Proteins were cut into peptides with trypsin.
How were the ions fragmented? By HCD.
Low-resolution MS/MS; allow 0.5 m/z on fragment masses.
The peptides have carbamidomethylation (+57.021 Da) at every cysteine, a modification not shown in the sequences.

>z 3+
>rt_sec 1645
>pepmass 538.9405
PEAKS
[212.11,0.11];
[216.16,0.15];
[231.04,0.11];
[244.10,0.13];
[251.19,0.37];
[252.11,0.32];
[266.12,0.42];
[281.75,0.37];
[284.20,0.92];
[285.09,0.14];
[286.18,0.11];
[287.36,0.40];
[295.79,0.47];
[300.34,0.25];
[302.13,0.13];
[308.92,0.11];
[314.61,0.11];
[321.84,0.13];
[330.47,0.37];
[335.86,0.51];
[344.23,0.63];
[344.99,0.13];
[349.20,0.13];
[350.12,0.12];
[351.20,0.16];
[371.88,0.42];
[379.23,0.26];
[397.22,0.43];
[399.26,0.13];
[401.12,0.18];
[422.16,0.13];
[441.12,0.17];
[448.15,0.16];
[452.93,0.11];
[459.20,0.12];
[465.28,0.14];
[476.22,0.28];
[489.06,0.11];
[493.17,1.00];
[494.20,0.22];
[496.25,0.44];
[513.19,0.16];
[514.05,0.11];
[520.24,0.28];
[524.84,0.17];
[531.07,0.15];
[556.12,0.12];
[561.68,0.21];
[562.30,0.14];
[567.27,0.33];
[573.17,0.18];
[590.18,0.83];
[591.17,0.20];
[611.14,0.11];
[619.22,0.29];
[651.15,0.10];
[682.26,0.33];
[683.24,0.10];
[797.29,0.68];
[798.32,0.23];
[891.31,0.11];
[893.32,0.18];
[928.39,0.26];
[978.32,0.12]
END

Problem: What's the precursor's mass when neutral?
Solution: With 1.00728 as the proton mass, (m/z − 1.00728) × 3 = 1613.800 Da.

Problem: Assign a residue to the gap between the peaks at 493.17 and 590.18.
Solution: The spacing comes out at 97.01. That corresponds to proline (P), residue mass 97.05.

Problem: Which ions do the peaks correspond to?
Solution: 266.12 (y2-18), 284.20 (y2), 295.79 (b6^2), 344.23 (b7^2), 379.23 (b4 or y3-18), 397.22 (y3), 399.26 (y7^2), 493.17 (b5), 494.20 (b5 M+1), 496.25 (y4), 513.19 (y9^2), 524.84 (b10^2), 561.68 (y10^2), 567.27 (y5), 573.17 (b6-17), 590.18 (b6), 591.17 (b6 M+1), 619.22 (y11^2), 682.26 (y6), 683.24 (y6 M+1), 797.29 (y7), 798.32 (y7 M+1), 928.39 (y8)

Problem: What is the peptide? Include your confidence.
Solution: AGLHNPPMDDAVIHK (0.99)

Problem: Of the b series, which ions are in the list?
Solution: b5, b6, b7 and b10.